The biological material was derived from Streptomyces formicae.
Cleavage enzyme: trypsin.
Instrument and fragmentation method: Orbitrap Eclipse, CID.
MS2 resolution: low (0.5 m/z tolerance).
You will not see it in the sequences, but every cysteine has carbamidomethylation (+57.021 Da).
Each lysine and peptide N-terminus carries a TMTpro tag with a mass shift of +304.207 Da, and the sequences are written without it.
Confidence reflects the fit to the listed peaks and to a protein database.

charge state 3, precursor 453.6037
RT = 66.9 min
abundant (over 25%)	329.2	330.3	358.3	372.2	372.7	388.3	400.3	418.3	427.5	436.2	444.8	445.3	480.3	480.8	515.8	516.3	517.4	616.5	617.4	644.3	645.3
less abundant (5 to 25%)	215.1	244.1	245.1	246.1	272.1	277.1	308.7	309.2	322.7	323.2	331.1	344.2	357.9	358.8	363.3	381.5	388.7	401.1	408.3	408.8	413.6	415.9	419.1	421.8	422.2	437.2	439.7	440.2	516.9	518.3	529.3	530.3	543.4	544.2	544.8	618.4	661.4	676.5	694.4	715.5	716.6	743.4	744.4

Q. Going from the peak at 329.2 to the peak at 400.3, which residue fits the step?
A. Subtraction gives 71.1, which matches the residue mass of alanine (A) (71.0).

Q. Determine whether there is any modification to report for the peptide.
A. No, none.

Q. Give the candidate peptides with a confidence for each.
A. LVVVDEAGPR
Conf.: 99%
Could also be: none close

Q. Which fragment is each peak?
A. 329.2 y3, 616.5 b3, 515.8 b7(2+), 644.3 y6, 400.3 y4, 418.3 b1, 617.4 b3 M+1, 480.3 b6(2+), 372.2 y7(2+), 645.3 y6 M+1, 529.3 y5, 715.5 b4, 743.4 y7, 272.1 y2, 415.9 b5(2+), 322.7 y6(2+), 421.8 y8(2+), 419.1 b1 M+1, 544.2 b8(2+), 401.1 y4 M+1, 530.3 y5 M+1

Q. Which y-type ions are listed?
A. y2, y3, y4, y5, y6, y7 and y8.

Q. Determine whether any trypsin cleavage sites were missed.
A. No.

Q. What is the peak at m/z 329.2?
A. It is y3 at m/z 329.2: the last 3 residues (GPR), charge 1+.

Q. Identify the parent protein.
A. Acetoin dehydrogenase E1 component beta-subunit (KY5_1918c, A0A291Q603), residues 266 to 275.